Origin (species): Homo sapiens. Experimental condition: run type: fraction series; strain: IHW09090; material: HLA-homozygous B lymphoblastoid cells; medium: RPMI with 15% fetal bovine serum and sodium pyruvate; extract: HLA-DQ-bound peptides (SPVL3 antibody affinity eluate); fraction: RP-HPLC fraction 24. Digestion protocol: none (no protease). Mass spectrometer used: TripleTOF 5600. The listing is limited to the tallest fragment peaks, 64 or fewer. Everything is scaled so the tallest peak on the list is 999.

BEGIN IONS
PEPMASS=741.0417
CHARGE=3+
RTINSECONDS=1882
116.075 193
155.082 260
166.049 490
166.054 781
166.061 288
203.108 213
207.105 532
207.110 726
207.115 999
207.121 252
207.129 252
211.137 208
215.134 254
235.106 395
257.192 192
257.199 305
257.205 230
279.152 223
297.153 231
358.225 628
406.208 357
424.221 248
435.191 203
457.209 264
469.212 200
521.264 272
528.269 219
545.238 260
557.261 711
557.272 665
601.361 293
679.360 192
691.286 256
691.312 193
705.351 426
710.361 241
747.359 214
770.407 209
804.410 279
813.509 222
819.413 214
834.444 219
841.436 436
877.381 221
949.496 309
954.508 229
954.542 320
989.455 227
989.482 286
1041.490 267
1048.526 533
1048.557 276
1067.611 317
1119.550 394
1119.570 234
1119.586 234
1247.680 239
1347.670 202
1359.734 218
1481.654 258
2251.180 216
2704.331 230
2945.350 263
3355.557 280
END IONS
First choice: SFEAQGALANIAVDKANLEIM[+15.9949]
Estimated probability: 0.90
Mods: oxidation on M21; Formula: C96H157N25O33S; Matched intensity: 22%; Bond coverage: 9 of 20; Precursor neutral mass: 2220.103 Da
What each peak is: 166.054 [y1], 521.264 [y4], 834.444 [y7], 1048.526 [y9], 1119.570 [y10], 235.106 [b2], 435.191 [b4], 691.312 [b7], 989.482 [b10], 545.238 [b5-H2O], 207.115 [a2]